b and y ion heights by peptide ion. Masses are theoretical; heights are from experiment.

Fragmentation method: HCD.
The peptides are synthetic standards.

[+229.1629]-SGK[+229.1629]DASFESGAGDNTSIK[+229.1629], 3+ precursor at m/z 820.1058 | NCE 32
376.2757 64 y(1)
423.7579 100 b(4)^2
459.2765 14 b(5)^2
489.3598 21 y(2)
502.7925 21 b(6)^2
576.3267 14 b(7)^2
576.3918 36 y(3)
640.8480 64 b(8)^2
677.4395 29 y(4)
684.3640 36 b(9)^2
712.8748 43 b(10)^2
748.3933 43 b(11)^2
776.9040 21 b(12)^2
791.4824 50 y(5)
834.4175 57 b(13)^2
846.5085 14 b(4)
891.4390 21 b(14)^2
906.5094 14 y(6)
941.9628 14 b(15)^2
963.5308 43 y(7)
985.4788 7 b(16)^2
1034.5680 14 y(8)
1091.5895 21 y(9)
1178.6215 29 y(10)
1280.6887 7 b(8)
1307.6641 7 y(11)
1612.8016 14 y(14)

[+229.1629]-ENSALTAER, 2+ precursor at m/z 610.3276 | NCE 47
175.1190 100 y(1)
304.1616 7 y(2)
359.2128 22 b(1)
375.1987 7 y(3)
473.2557 15 b(2)
476.2463 7 y(4)
560.2878 46 b(3)
589.3304 4 y(5)
631.3249 73 b(4)
660.3675 5 y(6)
744.4089 21 b(5)
747.3995 7 y(7)
845.4566 7 b(6)
861.4424 9 y(8)

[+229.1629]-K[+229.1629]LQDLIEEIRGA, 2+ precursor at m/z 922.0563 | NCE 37
303.1775 15 y(3)
416.2616 100 y(4)
545.3042 32 y(5)
585.3865 29 b(6)^2
587.4281 52 b(1)
649.9078 45 b(7)^2
674.3468 7 y(6)
700.5121 14 b(2)
714.4291 61 b(8)^2
770.9712 7 b(9)^2
787.4308 12 y(7)
828.5707 15 b(3)
849.0217 14 b(10)^2
877.5325 2 b(11)^2
900.5149 98 y(8)
943.5977 75 b(4)
1015.5419 9 y(9)
1056.6818 16 b(5)
1169.7659 12 b(6)
1256.6844 18 y(11)
1298.8083 15 b(7)
1427.8510 12 b(8)
1540.9351 2 b(9)

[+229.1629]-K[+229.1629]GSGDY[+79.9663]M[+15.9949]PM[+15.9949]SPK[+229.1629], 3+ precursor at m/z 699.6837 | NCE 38
237.1679 5 y(2)^2
280.6839 1 y(3)^2
294.2177 7 b(1)^2
322.7284 7 b(2)^2
366.2444 9 b(3)^2
376.2757 22 y(1)
394.7552 6 b(4)^2
402.7280 29 y(5)^2
452.2686 100 b(5)^2
473.3285 76 y(2)
476.2457 1 y(6)^2
560.3605 35 y(3)
573.7834 47 b(6)^2
587.4281 5 b(1)
647.3011 27 b(7)^2
695.8276 2 b(8)^2
707.3959 3 y(4)
731.4816 1 b(3)
804.4487 9 y(5)
903.5300 6 b(5)
1146.5597 3 b(6)

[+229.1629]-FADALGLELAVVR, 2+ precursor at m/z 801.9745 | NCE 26
175.1190 25 y(1)
274.1874 3 y(2)
373.2558 2 y(3)
377.2386 27 b(1)
444.2929 3 y(4)
448.2757 14 b(2)
557.3770 23 y(5)
563.3027 100 b(3)
634.3398 13 b(4)
686.4196 5 y(6)
747.4238 20 b(5)
799.5036 3 y(7)
856.5251 27 y(8)
917.5294 8 b(7)
969.6091 10 y(9)
1040.6462 78 y(10)
1046.5720 23 b(8)
1155.6732 14 y(11)
1226.7103 22 y(12)
1230.6931 8 b(10)
1428.8300 11 b(12)

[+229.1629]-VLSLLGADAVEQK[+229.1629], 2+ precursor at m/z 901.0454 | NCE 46
329.2386 100 b(1)
376.2757 31 y(1)
442.3227 60 b(2)
504.3343 22 y(2)
529.3547 87 b(3)
633.3769 17 y(3)
642.4388 35 b(4)
732.4453 6 y(4)
755.5228 16 b(5)
803.4824 10 y(5)
812.5443 11 b(6)
883.5814 4 b(7)
918.5094 3 y(6)
989.5465 2 y(7)
998.6083 18 b(8)
1046.5680 4 y(8)
1069.6455 4 b(9)
1159.6520 2 y(9)
1359.7681 1 y(11)

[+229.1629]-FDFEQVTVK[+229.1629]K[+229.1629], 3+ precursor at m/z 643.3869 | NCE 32
367.2704 6 y(2)^2
376.2757 35 y(1)
377.2386 17 b(1)
416.8047 15 y(3)^2
467.3285 34 y(4)^2
492.2656 60 b(2)
516.8627 12 y(5)^2
580.8920 45 y(6)^2
639.3340 20 b(3)
645.4133 15 y(7)^2
718.9475 100 y(8)^2
733.5336 26 y(2)
768.3766 27 b(4)
776.4610 39 y(9)^2
776.9424 41 b(9)^2
832.6021 11 y(3)
896.4351 20 b(5)
933.6497 15 y(4)
995.5035 12 b(6)
1032.7181 5 y(5)

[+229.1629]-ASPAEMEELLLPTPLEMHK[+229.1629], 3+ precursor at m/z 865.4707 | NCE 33
257.1710 5 y(2)^2
301.2073 6 b(1)
322.6912 3 y(3)^2
376.2757 34 y(1)
387.2125 4 y(4)^2
388.2393 13 b(2)
443.7545 4 y(5)^2
492.2809 46 y(6)^2
513.3347 42 y(2)
542.8047 5 y(7)^2
556.3292 17 b(4)
591.3311 12 y(8)^2
644.3751 30 y(3)
647.8732 4 y(9)^2
685.3718 100 b(5)
773.4177 17 y(4)
816.4123 47 b(6)
886.5018 6 y(5)
945.4549 27 b(7)
983.5546 45 y(6)
1074.4974 96 b(8)
1084.6022 10 y(7)
1181.6550 94 y(8)
1187.5815 46 b(9)
1294.7390 11 y(9)
1300.6656 28 b(10)
1407.8231 3 y(10)
1413.7496 9 b(11)
1649.9498 1 y(12)

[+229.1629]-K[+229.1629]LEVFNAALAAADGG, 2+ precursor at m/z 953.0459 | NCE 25
248.0877 3 y(3)
319.1248 2 y(4)
390.1619 5 y(5)
461.1991 7 y(6)
574.2831 4 y(7)
587.4281 2 b(1)
630.8895 14 b(7)^2
645.3203 2 y(8)
666.4080 48 b(8)^2
722.9500 70 b(9)^2
758.4686 100 b(10)^2
793.9872 79 b(11)^2
829.5057 32 b(12)^2
887.0192 56 b(13)^2
915.5299 11 b(14)^2
928.6232 3 b(4)
1075.6915 2 b(5)
1189.7345 2 b(6)
1260.7716 3 b(7)
1331.8087 5 b(8)
1444.8928 5 b(9)
1515.9299 3 b(10)

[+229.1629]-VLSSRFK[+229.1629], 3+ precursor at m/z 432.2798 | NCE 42
329.2386 100 b(1)
340.2263 3 y(3)^2
376.2757 100 y(1)
383.7423 5 y(4)^2
386.7476 17 b(5)^2
427.2583 7 y(5)^2
442.3227 54 b(2)
460.2818 4 b(6)^2
483.8003 11 y(6)^2
523.3442 74 y(2)
529.3547 35 b(3)
616.3867 14 b(4)
853.5093 2 y(5)
966.5934 8 y(6)

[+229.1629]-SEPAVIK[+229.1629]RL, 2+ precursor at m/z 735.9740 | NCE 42
288.2030 13 y(2)
317.2022 75 b(1)
446.2448 100 b(2)
513.3553 33 y(7)^2
543.2976 8 b(3)
577.8766 3 y(8)^2
592.3762 9 b(7)^2
614.3347 40 b(4)
645.4609 14 y(3)
670.4268 16 b(8)^2
713.4031 43 b(5)
826.4872 20 b(6)
857.6134 6 y(5)
928.6505 10 y(6)
1025.7032 99 y(7)
1154.7458 16 y(8)
1183.7451 16 b(7)

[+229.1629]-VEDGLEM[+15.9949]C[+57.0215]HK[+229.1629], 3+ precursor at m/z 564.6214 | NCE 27
257.1710 52 y(2)^2
329.2386 7 b(1)
337.1863 39 y(3)^2
376.2757 96 y(1)
410.7040 66 y(4)^2
458.2812 8 b(2)
475.2253 21 y(5)^2
513.3347 71 y(2)
531.7673 4 y(6)^2
560.2781 100 y(7)^2
573.3082 60 b(3)
617.7915 5 y(8)^2
630.3297 29 b(4)
658.7943 22 b(9)^2
673.3653 36 y(3)
682.3128 7 y(9)^2
743.4137 41 b(5)
820.4007 7 y(4)
872.4563 48 b(6)
1019.4917 9 b(7)
1179.5223 6 b(8)